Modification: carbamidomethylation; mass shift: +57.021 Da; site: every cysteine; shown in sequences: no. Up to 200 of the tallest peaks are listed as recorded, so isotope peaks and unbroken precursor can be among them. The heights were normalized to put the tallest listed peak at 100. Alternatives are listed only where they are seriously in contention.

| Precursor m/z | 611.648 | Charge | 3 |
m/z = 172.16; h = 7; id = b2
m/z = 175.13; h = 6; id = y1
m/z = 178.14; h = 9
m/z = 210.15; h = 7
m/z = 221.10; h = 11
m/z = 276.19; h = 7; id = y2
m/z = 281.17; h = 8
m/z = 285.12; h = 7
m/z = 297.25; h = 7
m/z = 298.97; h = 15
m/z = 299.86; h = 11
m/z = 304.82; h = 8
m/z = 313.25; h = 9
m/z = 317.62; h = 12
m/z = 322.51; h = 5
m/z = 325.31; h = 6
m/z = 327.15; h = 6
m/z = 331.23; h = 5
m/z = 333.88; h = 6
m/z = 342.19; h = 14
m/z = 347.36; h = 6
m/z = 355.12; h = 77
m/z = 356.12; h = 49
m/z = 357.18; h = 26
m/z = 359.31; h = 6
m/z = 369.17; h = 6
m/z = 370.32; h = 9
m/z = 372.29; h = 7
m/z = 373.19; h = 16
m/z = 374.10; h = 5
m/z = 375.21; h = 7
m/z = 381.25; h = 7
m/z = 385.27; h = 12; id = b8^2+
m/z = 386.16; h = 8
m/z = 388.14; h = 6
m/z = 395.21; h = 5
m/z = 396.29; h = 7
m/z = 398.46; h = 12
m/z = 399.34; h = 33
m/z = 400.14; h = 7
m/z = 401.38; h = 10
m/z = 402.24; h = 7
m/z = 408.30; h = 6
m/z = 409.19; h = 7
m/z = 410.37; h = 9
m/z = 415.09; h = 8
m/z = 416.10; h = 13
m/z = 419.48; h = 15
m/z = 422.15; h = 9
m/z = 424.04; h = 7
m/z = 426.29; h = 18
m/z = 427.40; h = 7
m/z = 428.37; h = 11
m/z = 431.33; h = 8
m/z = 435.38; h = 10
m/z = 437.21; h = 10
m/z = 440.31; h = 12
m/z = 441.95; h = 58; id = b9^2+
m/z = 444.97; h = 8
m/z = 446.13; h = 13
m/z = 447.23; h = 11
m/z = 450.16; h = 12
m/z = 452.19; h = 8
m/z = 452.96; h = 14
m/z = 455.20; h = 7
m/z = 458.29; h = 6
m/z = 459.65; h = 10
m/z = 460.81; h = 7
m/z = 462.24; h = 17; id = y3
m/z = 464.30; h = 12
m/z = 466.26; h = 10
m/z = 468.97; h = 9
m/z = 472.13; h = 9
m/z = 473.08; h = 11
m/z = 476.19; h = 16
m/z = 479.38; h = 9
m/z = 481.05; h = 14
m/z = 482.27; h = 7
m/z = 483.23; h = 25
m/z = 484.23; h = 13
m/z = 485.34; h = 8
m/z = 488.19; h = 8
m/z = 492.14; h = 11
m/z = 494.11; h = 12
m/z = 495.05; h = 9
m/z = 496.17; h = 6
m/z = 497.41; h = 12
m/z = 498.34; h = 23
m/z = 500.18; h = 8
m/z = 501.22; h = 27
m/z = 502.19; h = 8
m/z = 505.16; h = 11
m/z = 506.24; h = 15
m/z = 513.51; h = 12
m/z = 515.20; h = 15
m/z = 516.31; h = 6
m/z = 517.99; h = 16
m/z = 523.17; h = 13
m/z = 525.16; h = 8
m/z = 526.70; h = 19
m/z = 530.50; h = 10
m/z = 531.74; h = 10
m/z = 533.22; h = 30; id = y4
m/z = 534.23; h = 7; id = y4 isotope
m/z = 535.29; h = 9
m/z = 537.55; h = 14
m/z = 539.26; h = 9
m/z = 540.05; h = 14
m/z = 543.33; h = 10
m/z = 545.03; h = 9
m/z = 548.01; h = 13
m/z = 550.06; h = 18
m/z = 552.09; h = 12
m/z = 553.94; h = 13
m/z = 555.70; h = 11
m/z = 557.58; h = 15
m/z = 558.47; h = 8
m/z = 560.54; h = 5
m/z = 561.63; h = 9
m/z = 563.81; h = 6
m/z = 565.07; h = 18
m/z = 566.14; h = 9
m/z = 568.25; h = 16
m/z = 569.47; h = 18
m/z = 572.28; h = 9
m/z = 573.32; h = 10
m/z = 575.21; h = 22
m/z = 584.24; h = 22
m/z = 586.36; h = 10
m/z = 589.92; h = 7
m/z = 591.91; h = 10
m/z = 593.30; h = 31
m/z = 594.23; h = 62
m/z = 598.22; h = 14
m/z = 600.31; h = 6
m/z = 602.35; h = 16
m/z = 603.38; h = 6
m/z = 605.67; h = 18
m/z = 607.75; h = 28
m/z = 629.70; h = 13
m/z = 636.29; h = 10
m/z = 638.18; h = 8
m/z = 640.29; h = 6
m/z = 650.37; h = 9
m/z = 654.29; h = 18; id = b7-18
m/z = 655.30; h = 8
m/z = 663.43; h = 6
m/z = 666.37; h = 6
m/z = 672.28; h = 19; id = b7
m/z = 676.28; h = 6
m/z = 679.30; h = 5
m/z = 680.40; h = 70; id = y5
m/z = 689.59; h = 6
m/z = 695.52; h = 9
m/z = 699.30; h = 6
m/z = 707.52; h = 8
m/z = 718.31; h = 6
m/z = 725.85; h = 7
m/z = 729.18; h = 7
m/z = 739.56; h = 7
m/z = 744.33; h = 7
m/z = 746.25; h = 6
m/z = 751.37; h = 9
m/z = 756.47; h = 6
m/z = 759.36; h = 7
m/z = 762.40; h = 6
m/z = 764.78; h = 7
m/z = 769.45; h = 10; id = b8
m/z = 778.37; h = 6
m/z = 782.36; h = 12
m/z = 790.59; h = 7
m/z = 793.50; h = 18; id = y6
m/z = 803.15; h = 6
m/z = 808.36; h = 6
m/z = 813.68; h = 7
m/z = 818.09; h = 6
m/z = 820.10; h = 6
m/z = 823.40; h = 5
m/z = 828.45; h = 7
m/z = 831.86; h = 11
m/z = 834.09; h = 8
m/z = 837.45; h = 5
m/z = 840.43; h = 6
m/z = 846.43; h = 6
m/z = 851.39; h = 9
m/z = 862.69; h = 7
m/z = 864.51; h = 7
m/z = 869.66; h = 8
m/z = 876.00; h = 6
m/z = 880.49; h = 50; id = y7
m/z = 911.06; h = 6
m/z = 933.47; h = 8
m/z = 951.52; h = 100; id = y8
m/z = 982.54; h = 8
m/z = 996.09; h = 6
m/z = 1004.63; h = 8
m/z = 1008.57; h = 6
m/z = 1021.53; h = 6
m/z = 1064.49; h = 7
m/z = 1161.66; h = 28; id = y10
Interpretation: GNPTSTNPIASIFAWTR (near certain)
Bond coverage: 11 of 16
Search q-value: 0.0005
Source protein: Isocitrate dehydrogenase [NADP] (IDH2, A0ABM5EYM7)
Residues: 359-375
Taxon: Pogona vitticeps
Neutral mass: 1831.922 Da
Order not shown by the fragments: G1-N2, P3-N7

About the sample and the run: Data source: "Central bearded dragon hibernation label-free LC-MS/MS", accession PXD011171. Source organism: Pogona vitticeps. The study profiles transcriptome and proteome changes across the hibernation season in a reptile, the central bearded dragon. Brain, heart and skeletal muscle were taken from three male animals per time point; proteomics compared late hibernation with 2 months post-arousal using label-free quantification. Protease for the digest: trypsin. MS instrument: Orbitrap Fusion Lumos. Fragment m/z values are accurate only to about 0.5.